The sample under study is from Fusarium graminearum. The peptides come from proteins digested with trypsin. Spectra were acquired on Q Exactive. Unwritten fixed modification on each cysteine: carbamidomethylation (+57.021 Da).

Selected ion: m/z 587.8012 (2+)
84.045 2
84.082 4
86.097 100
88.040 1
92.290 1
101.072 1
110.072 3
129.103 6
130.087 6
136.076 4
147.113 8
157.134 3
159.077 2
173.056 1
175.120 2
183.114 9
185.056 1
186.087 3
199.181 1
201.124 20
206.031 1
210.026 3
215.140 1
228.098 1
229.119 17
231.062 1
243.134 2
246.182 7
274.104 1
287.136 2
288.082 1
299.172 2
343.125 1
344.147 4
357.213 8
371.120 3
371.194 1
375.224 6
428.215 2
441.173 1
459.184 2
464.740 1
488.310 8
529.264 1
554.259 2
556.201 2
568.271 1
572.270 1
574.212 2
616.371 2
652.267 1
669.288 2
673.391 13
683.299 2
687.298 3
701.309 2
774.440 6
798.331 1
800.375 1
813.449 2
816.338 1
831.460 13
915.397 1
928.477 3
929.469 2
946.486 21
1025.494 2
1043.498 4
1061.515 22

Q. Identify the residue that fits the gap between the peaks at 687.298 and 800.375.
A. Observed difference: 113.077. Matching residue: leucine or isoleucine (L/I). Residue mass: 113.084.

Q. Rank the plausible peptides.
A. IDDGTGQIEVK [0.99]

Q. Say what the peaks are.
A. 86.097 (L/I immonium), 1061.515 (y10+), 946.486 (y9+), 201.124 (a2+), 229.119 (b2+), 831.460 (y8+), 673.391 (y6+), 147.113 (y1+), 488.310 (y4+), 357.213 (y3-H2O+), 246.182 (y2+), 375.224 (y3+), 129.103 (y1-H2O+), 774.440 (y7+), 130.087 (y1-NH3+), 1043.498 (y10-H2O+), 344.147 (b3+), 84.082 (K-NH3 immonium), 928.477 (y9-H2O+), 186.087 (internal-GQ), 687.298 (b7+), 669.288 (b7-H2O+), 428.215 (internal-GQIE), 287.136 (internal-TGQ), 813.449 (y8-H2O+), 299.172 (internal-GQI), 929.469 (y9-NH3+), 243.134 (internal-IE), 84.045 (E-H2O immonium), 616.371 (y5+), 159.077 (internal-GT), 231.062 (internal-DD), 274.104 (internal-DGT), 371.194 (internal-QIE), 173.056 (internal-DG), 464.740 (y9-H2O++), 288.082 (internal-DDG), 88.040 (D immonium), 215.140 (internal-IE-CO), 800.375 (b8+), 101.072 (Q immonium)

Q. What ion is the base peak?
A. That peak, m/z 86.097, is L/I immonium: the immonium ion of leucine or isoleucine.

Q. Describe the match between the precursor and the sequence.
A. The calculated m/z equals 587.8011; accordingly, the error equals +0.1 ppm.